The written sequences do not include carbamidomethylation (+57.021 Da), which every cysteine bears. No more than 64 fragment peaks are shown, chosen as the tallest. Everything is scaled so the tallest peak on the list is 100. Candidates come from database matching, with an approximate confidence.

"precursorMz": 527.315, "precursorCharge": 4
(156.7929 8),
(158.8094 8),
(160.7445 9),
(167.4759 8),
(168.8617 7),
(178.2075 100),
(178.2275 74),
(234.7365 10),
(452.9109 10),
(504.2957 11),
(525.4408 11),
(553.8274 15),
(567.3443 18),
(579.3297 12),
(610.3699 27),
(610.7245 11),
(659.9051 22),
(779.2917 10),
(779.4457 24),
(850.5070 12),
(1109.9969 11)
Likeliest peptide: FMKPGKVVLVLAGRYSGRK - 90%
PTMs: none
Protein: Large ribosomal subunit protein eL27 (RPL27, P61353)
Location: 4-22
Stretches of unproven order: F1-K3, P4-V7, L11-K19
Ion assignments: 610.3699 -> y11^2; 659.9051 -> y12^2; 567.3443 -> y16^3; 553.8274 -> y10^2; 850.5070 -> y16^2; 504.2957 -> y9^2

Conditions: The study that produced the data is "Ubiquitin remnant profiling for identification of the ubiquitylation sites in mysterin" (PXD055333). Organism(s): Homo sapiens. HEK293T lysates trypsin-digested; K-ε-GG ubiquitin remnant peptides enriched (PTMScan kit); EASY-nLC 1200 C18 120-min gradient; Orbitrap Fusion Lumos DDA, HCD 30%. Recorded for this sample: strain: HEK293T; material: cells; genotype: mysterin RING finger and RZ finger mutant (H4014N/H4509A) overexpression; extract: K-ε-GG ubiquitin remnant peptide enrichment. Digestion was done with trypsin. Instrument: Orbitrap Fusion Lumos, HCD.